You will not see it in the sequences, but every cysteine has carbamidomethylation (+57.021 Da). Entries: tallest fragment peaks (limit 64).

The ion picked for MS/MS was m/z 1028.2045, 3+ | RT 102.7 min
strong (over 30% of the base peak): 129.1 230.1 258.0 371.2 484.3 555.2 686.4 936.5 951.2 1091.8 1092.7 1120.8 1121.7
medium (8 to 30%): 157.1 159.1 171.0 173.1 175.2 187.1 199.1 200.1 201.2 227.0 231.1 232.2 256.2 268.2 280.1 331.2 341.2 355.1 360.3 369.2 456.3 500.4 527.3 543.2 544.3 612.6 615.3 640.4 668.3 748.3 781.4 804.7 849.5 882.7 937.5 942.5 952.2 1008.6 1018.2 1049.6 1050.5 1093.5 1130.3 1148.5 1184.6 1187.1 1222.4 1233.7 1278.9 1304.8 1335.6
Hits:
  GVPCLIAIDQDPKGEGQALALSYAAAIGGAR (0.99)
Mods: only the fixed ones; Chemical formula: C134H220N38O43S; Theoretical neutral mass: 3081.5917 Da; Matched intensity: 38%; Cleavages seen: 18 of 30; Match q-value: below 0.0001; Protein: Ketol-acid reductoisomerase (NADP(+)) (ilvC, A0QUX8); Residues: 147-177; Organism: Mycolicibacterium smegmatis; Observed mass: 3081.592 Da
Matched peaks: 951.2 y20^2; 936.5 y10; 686.4 y8; 1120.8 y12; 129.1 a2; 1222.4 y25^2; 937.5 y10+i; 175.2 y1; 527.3 b5; 849.5 y9; 360.3 y4; 1187.1 y24^2; 1049.6 y11; 640.4 b6; 1304.8 y14; 615.3 y7; 1233.7 y13; 456.3 y5-NH3; 1335.6 y27^2; 1278.9 y26^2; 544.3 y6; 157.1 b2; 1130.3 y23^2; 1008.6 y21^2 or b20-H2O^2

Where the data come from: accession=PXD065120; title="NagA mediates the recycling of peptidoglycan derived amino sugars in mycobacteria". Derived from Mycolicibacterium smegmatis. Experimental condition: material: whole cells; medium: Middlebrook 7H9; time: mid-exponential phase (OD600 0.8); genotype: nagA deletion mutant. Proteins were proteolysed with trypsin. Mass spectrometer: Orbitrap Fusion. Fragment tolerance: 0.5 m/z.